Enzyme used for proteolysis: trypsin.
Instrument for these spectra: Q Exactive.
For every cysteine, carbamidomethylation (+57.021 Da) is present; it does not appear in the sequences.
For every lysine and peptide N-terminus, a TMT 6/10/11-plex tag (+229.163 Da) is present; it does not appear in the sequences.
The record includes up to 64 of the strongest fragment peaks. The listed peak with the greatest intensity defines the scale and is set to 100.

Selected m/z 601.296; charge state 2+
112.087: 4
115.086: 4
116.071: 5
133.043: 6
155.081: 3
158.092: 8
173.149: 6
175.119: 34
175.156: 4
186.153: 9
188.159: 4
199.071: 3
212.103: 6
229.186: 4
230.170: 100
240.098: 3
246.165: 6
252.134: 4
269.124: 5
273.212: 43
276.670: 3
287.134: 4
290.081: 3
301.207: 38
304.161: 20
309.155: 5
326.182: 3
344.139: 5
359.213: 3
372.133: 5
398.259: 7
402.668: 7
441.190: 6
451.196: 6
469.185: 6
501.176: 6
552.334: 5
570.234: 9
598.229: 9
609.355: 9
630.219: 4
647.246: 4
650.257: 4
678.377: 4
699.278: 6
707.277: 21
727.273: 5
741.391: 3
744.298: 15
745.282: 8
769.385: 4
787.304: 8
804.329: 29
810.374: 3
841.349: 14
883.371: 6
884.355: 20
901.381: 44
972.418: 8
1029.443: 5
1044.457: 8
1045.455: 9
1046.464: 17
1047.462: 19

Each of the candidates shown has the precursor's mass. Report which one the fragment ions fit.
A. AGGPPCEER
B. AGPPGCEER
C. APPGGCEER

Answer: C
How many b and y ions does each candidate match? 7 for A, 9 for B and 13 for C.

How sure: high
Identified fragments: Imm-R-NH3 112.087, Imm-C(cam) 133.043, PG internal 155.081, y1-NH3 158.092, y1 175.119, PGG internal 212.103, intact tag 230.170, PPG internal 252.134, a1 273.212, y2-NH3 287.134, CE internal 290.081, b1 301.207, y2 304.161, PPGG internal 309.155, PGGC internal 372.133, b2 398.259, y7++ 402.668, y8++ 451.196, PPGGC internal 469.185, PGGCE internal 501.176, b4 552.334, PPGGCE internal 598.229, b5 609.355, PGGCEE internal 630.219, y5 650.257, y6 707.277, a6 741.391, b6 769.385, y7-NH3 787.304, y7 804.329, y8-H2O 883.371, y8-NH3 884.355, y8 901.381